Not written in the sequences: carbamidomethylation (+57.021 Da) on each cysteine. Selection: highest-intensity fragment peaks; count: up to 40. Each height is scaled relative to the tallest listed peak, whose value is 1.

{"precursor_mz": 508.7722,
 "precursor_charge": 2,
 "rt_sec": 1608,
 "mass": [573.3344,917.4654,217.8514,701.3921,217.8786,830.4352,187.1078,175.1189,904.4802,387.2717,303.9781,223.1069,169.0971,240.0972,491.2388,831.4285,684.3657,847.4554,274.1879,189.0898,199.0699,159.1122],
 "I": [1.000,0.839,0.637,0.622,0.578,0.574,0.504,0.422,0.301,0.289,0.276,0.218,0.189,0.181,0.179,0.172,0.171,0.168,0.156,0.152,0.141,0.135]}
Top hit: VSEQGELVR
Posterior probability: 0.99
Modified residues: none | Molecular formula: C42H73N13O16 | Precursor mass error: +0.0 ppm | Backbone bonds with an ion: 7 of 8 | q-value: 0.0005 | Protein match: Bifunctional glutamate/proline--tRNA ligase (eprs1, A0A8M3ARK1) | Observed mass: 1015.530 Da
Annotated peaks:
ion	m/z
y1	175.1189
y2	274.1879
y3	387.2717
y5	573.3344
y6	701.3921
y7	830.4352
y8	917.4654
b2	187.1078
y6-NH3	684.3657
b2-H2O	169.0971
a2	159.1122

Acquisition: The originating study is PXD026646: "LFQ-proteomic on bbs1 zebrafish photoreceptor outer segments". Material from Danio rerio was analysed. Sample conditions: material: photoreceptor outer segments (retina); genotype: wild type sibling; time: adult, 5 months; extract: sucrose gradient enriched outer segments. Proteins were cut into peptides with trypsin. The instrument was Q Exactive HF, and the fragmentation method was HCD.